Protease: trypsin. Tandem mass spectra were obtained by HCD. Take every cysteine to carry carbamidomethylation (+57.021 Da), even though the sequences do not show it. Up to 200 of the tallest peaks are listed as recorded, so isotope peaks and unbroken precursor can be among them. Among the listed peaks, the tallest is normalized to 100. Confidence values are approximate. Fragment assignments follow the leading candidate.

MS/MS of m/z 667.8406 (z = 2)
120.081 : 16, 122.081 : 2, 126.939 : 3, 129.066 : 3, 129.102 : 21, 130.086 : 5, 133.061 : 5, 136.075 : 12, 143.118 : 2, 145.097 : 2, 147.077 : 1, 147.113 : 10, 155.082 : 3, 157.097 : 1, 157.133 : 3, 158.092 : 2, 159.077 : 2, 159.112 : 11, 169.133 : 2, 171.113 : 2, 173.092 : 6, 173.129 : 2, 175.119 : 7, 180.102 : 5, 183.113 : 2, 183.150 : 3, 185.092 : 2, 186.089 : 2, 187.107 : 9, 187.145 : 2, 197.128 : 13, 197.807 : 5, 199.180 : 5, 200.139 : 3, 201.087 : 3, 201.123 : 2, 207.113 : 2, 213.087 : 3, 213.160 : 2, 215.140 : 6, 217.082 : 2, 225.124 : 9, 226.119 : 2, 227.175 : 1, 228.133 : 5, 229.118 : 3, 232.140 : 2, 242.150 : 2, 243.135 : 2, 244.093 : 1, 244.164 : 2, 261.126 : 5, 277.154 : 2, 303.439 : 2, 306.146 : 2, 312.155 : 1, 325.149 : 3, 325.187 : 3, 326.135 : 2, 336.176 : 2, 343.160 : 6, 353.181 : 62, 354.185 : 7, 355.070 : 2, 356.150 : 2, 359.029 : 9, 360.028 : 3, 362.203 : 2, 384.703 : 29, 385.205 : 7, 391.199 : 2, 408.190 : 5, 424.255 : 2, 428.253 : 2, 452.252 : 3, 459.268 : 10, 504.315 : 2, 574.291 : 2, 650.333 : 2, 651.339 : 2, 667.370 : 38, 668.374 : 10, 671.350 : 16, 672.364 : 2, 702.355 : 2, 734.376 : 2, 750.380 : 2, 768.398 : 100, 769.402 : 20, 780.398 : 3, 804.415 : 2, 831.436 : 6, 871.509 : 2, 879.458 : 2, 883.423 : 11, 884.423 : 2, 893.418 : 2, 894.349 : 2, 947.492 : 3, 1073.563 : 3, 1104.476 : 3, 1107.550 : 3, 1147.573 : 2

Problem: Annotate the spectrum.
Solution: 175.12 -> y1, 232.14 -> y2, 459.27 -> y4, 574.29 -> y5, 671.35 -> y6, 336.18 -> y6++, 768.40 -> y7, 384.70 -> y7++, 883.42 -> y8, 225.12 -> b2, 353.18 -> b3, 452.25 -> b4, 158.09 -> y1-NH3, 750.38 -> y7-H2O, 207.11 -> b2-H2O, 197.13 -> a2, 325.19 -> a3, 424.26 -> a4, 185.09 -> internal-DP-CO, 200.14 -> internal-QV-CO, 213.09 -> internal-DP, 228.13 -> internal-QV, 242.15 -> internal-IQ, 312.16 -> internal-VDP, 343.16 -> internal-QVD, 354.19 -> b3 13C, 385.21 -> y7++ 13C, 769.40 -> y7 13C, 884.42 -> y8 13C

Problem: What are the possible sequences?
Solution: [Gln->pyro-Glu]-QIQVDPPDVQGR
Chance of being right: 99%